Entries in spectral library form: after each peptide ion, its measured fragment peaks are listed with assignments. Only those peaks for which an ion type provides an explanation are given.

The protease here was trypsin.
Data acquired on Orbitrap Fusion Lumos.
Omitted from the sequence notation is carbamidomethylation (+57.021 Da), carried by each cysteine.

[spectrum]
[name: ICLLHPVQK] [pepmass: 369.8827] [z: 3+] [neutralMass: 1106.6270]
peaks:
- (101.0708,12) imm. Q
- (110.0711,79) imm. H
- (129.1019,36) y1-H2O
- (130.0860,22) y1-NH3
- (133.0429,22) imm. C(cam)
- (147.1125,17) y1
- (169.1332,16) internal PV-CO
- (197.1284,24) internal PV
- (223.1544,10) internal LH-CO
- (228.1337,7) internal VQ
- (235.1187,14) internal HP
- (236.1494,8) y4++
- (246.1264,100) a2
- (251.1496,23) internal LH
- (257.1597,22) y2-H2O
- (258.1438,44) y2-NH3
- (274.1212,52) b2
- (275.1712,29) y2
- (325.1864,26) internal PVQ
- (334.1858,6) internal HPV
- (364.2345,20) internal LLH
- (374.2393,17) y3
- (387.2043,26) b3
- (454.2642,7) y4-NH3
- (462.2452,11) internal HPVQ
- (471.2911,96) y4
- (524.2612,26) internal CLLH
- (608.3484,30) y5
Conf.: very high, 99%

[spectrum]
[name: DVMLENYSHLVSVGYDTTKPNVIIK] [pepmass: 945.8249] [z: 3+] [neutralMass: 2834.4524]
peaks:
- (104.0529,23) imm. M
- (110.0710,8) imm. H
- (129.1021,27) y1-H2O
- (130.0859,17) y1-NH3
- (136.0755,18) imm. Y
- (147.1127,27) y1
- (187.1073,100) a2
- (212.1029,13) internal PN
- (215.1027,77) b2
- (217.1377,25) internal ML-CO
- (225.0995,7) internal SH
- (230.1507,6) internal TK
- (245.1303,9) internal ML
- (251.1510,6) internal HL
- (260.1977,20) y2
- (311.1697,36) internal PNV
- (336.1188,7) internal GYD
- (338.1838,11) internal SHL
- (346.1420,60) b3
- (424.2562,20) internal PNVI
- (437.2512,7) internal SHLV
- (459.2259,10) b4
- (507.3259,8) y9++
- (537.3434,8) internal PNVII
- (683.4429,86) y6
- (767.9321,7) y14++
- (811.5336,9) y7
- (912.5979,11) y8
- (1013.6379,20) y9
- (1089.4824,8) b9
- (1128.6558,19) y10
- (1189.1246,8) y21++
- (1202.5559,18) b10
- (1273.6313,6) a11
- (1288.6573,6) b23++
- (1291.7175,7) y11
- (1301.6272,11) b11
- (1348.7498,40) y12
- (1370.6527,9) b12-H2O
- (1534.8489,19) y14
- (1633.9114,21) y15
Conf.: very high, 99%

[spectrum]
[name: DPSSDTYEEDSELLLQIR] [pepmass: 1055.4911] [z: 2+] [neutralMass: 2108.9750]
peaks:
- (136.0757,9) imm. Y
- (157.0605,4) internal SS-H2O
- (158.0923,3) y1-NH3
- (175.0720,3) internal SS
- (175.1186,34) y1
- (185.0918,45) a2
- (195.0767,5) b2-H2O
- (213.0867,29) b2
- (217.0816,7) internal DT
- (237.1234,7) internal TY-CO
- (242.1494,6) internal LQ
- (265.1189,6) internal TY
- (272.1233,4) a3
- (282.1076,31) b3-H2O
- (288.2031,15) y2
- (293.1133,6) internal YE
- (300.1189,24) b3
- (304.1144,4) internal SDT
- (369.1396,18) b4-H2O
- (387.1503,31) b4
- (391.1474,3) internal SSDT
- (399.2348,5) y3-NH3
- (416.2618,35) y3
- (443.2480,3) internal SELL
- (484.1682,14) b5-H2O
- (488.1988,6) internal PSSDT
- (502.1769,21) b5
- (512.3183,6) y4-NH3
- (529.3452,38) y4
- (585.2151,18) b6-H2O
- (603.2236,20) b6
- (642.4269,36) y5
- (748.2780,8) b7-H2O
- (755.5118,38) y6
- (766.2899,7) b7
- (884.5539,14) y7
- (895.3320,5) b8
- (971.5877,71) y8
- (1024.3782,4) b9
- (1068.6100,4) y9-H2O
- (1069.5900,4) y9-NH3
- (1086.6122,57) y9
- (1197.6429,12) y10-H2O
- (1215.6556,71) y10
- (1326.6758,12) y11-H2O
- (1344.6986,100) y11
- (1507.7610,41) y12
- (1608.8091,38) y13
- (1723.8286,18) y14
- (1810.8676,8) y15
- (1897.9154,7) y16
Conf.: very high, 99%

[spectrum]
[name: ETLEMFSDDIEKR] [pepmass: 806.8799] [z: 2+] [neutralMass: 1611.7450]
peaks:
- (102.0546,4) a1
- (104.0524,2) imm. M
- (120.0802,3) imm. F
- (175.1186,19) y1
- (187.1439,5) internal TL-CO
- (203.1018,7) a2
- (213.0864,30) b2-H2O
- (215.1389,11) internal TL
- (231.0972,15) b2
- (233.0941,3) internal EM-CO
- (243.1331,25) internal LE
- (261.0899,4) internal EM
- (303.2132,23) y2
- (326.1703,29) b3-H2O
- (344.1808,9) b3
- (374.1743,5) internal LEM
- (408.1587,1) internal EMF
- (432.2547,4) y3
- (445.2317,3) a4
- (455.2115,17) b4-H2O
- (465.1610,2) internal FSDD
- (473.2249,10) b4
- (475.2217,2) internal TLEM
- (545.3379,23) y4
- (570.7712,5) y9++
- (586.2582,2) b5-H2O
- (626.2844,6) y10-H2O++
- (660.3668,25) y5
- (758.3664,1) y6-NH3
- (775.3932,13) y6
- (844.4133,2) y7-H2O
- (845.4001,2) y7-NH3
- (862.4239,66) y7
- (991.4814,2) y8-H2O
- (992.4702,2) y8-NH3
- (1009.4923,100) y8
- (1122.5186,2) y9-H2O
- (1123.5099,3) y9-NH3
- (1140.5330,70) y9
- (1251.5759,7) y10-H2O
- (1269.5770,49) y10
- (1382.6542,13) y11
Conf.: very high, 99%